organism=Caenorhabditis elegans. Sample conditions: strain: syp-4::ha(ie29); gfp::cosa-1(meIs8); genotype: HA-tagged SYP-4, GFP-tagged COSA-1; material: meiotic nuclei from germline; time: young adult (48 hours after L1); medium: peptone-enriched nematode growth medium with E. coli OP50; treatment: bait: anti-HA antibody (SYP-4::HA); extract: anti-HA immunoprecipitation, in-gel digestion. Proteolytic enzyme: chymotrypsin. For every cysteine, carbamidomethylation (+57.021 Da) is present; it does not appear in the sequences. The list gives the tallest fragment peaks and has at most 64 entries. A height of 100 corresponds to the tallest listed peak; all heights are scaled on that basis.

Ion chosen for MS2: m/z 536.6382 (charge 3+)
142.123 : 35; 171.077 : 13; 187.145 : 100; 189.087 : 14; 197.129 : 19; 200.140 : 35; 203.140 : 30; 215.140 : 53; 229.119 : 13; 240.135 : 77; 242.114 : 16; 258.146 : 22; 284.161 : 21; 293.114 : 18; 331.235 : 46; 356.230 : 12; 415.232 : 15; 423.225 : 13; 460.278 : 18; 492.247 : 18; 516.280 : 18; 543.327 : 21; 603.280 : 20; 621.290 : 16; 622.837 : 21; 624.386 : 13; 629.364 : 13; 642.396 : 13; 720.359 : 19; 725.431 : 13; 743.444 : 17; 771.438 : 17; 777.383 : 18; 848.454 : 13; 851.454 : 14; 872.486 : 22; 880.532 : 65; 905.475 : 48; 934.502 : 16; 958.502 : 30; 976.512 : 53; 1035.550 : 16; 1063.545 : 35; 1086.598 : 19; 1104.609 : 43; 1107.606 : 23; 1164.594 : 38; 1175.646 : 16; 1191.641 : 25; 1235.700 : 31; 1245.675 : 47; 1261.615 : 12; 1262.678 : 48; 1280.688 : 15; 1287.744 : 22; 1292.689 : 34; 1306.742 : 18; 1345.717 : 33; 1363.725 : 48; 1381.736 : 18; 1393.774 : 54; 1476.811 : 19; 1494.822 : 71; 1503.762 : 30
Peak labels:
a2 187.145
b2-H2O 197.129
y2 203.140
b2 215.140
b3-H2O 284.161
y3 331.235
int(GAKV) 356.230
y4 460.278
int(YEKA) 492.247
b7 629.364
y7 851.454
y10 1107.606
y11 1235.700
y12 1306.742
y13 1393.774
b14 1476.811
y14 1494.822
Best hit: ITSAKGAKVEYEKAL
P(correct): 0.99
Monoisotopic mass: 1606.8930 Da
Mass error: -0.2 ppm
Matched intensity: 31%
Bond coverage: 11 of 14
Protein's organism: Caenorhabditis elegans
Observed mass: 1606.893 Da